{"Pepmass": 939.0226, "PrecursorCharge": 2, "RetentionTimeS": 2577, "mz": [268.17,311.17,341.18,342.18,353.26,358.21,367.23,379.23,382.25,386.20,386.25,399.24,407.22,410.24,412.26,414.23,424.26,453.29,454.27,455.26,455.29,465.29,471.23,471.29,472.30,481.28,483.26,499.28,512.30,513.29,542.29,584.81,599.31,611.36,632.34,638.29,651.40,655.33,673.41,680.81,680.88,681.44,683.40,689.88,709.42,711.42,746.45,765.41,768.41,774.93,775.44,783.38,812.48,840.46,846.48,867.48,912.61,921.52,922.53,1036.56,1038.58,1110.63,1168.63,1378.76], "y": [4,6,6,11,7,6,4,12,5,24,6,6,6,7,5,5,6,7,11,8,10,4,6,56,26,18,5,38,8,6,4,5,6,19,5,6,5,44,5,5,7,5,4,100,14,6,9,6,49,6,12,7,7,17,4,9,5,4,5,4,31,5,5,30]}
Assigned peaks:
mz,ion
655.33,y6
768.41,y7 +I
867.48,y8 +V
1168.63,y11 +MVA
584.81,y11(2+)
1378.76,y13 +PL
689.88,y13(2+)
774.93,y15(2+) +GL
386.20,b5
499.28,b6 +L
709.42,b8 +PL
840.46,b9 +M
638.29,y6-NH3
680.88,y13-H2O(2+)
311.17,b4-H2O
481.28,b6-H2O
921.52,b10-H2O
471.29,a6
268.17,internal GLP
342.18,internal PLM
611.36,internal PLMVAV
Best candidate: AGSLGLPLMVAVIGGQTHR (confidence 0.90)
Calculated mass: 1876.0353 Da | Bonds covered: 8 of 18 | Residues the ladder does not order: A1-L4, P7-L8, V10-A11, G14-R19

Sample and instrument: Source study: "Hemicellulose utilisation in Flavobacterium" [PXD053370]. Source organism: Flavobacterium sp. F52. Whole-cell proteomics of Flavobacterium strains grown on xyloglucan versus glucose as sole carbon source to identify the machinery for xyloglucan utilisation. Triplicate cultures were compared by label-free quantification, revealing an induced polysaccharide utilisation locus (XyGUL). Experimental condition: strain: DSM2064 (UW101); material: whole cells; medium: minimal A medium with xyloglucan. The proteins underwent trypsin digestion. MS/MS acquired on Orbitrap Fusion.